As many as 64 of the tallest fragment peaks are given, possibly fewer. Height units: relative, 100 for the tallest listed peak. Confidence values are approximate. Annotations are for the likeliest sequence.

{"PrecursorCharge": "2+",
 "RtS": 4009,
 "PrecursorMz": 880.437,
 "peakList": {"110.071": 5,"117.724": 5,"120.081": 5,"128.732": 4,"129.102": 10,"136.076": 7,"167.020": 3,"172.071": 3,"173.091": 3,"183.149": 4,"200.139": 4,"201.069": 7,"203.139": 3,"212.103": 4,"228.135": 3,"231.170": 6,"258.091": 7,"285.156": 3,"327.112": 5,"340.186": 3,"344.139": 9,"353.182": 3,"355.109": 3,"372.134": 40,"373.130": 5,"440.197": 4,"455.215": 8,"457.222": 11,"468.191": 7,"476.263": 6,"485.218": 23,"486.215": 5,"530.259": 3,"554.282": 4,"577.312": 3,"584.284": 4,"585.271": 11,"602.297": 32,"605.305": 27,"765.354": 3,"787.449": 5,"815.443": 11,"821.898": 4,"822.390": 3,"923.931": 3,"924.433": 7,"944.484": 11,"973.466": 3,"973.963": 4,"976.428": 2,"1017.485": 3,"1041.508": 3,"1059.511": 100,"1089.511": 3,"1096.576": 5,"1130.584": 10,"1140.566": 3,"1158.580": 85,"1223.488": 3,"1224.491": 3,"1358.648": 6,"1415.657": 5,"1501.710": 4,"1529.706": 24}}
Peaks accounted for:
231.170 → y2
602.297 → y6
476.263 → b4
605.305 → b5
815.443 → b7
944.484 → b8
1059.511 → b9
530.259 → b9(2+)
1158.580 → b10
1358.648 → b12
1415.657 → b13
1529.706 → b14
765.354 → b14(2+)
821.898 → b15(2+)
585.271 → y6-NH3
1041.508 → b9-H2O
1140.566 → b10-H2O
577.312 → a5
787.449 → a7
1130.584 → a10
1501.710 → a14
172.071 → int. GN
200.139 → int. NI-CO
201.069 → int. PC
228.135 → int. NI
258.091 → int. PCG
285.156 → int. GNI
340.186 → int. EPI
372.134 → int. PCGN
455.215 → int. PIED
485.218 → int. PCGNI
554.282 → int. PIEDV
136.076 → Y immonium
Proposed peptide: GRYVEPIEDVPCGNIV, near certain
Modified residues: none; Elemental formula: C77H122N20O25S; Calculated monoisotopic mass: 1758.8611 Da; Explained intensity: 77%; Backbone bonds with an ion: 10 of 15; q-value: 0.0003; Protein: Elongation factor 2 (EEF2, P13639); Residues: 455-470; Organism: Homo sapiens

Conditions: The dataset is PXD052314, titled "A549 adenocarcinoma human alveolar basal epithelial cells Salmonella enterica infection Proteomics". The study covers Escherichia coli and Homo sapiens. Recorded for this sample: strain: A549; material: cells. The peptides were not produced by a protease digestion step. Fragment spectra were generated by HCD and measured on Orbitrap Exploris 480.